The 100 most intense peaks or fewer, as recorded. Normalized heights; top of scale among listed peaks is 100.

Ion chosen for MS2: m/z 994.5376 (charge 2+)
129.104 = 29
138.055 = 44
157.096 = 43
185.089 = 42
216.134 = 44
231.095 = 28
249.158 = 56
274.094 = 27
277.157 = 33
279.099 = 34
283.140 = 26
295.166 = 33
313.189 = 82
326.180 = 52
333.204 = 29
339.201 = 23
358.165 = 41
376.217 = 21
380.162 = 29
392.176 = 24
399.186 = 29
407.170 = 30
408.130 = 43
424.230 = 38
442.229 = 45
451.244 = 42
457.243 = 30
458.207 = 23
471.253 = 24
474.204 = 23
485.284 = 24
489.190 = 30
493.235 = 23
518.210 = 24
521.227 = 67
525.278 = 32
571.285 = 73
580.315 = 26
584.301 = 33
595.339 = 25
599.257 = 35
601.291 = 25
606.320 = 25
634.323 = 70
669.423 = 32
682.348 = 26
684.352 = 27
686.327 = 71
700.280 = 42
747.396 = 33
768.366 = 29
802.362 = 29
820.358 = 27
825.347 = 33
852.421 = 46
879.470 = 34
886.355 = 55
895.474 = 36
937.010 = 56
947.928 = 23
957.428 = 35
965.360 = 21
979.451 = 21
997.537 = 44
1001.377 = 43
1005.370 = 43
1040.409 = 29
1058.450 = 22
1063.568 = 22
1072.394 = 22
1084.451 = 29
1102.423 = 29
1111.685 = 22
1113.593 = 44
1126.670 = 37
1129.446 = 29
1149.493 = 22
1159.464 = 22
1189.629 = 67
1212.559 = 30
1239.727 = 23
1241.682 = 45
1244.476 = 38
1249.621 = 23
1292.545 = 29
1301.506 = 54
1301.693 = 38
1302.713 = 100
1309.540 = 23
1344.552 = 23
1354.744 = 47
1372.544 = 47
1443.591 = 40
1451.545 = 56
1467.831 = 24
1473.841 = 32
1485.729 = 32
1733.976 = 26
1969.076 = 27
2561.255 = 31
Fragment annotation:
mz,ion
686.327,y6+
1113.593,y10+
1241.682,y11+
1354.744,y12+
1467.831,y13+
277.157,b2+
392.176,b3+
521.227,b4+
747.396,b6+
1189.629,b10+
1302.713,b11+
937.010,b16++
249.158,a2+
Leading candidate: IYDEILQSKVLPSKEEP (confidence 0.99)
Matched intensity: 19%
Bonds covered: 9 of 16
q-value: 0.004
Taxon: Homo sapiens
Observed mass: 1987.061 Da

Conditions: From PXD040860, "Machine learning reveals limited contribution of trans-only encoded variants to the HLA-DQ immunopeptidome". Taxon: Homo sapiens. Conditions of this sample: run type: fraction series; strain: IHW09043; material: HLA-homozygous B lymphoblastoid cells; medium: RPMI with 15% fetal bovine serum and sodium pyruvate; extract: HLA-DQ-bound peptides (SPVL3 antibody affinity eluate); fraction: RP-HPLC fraction 21. The peptides under study were measured in the absence of a protease digestion step. Analysis was carried out on TripleTOF 5600.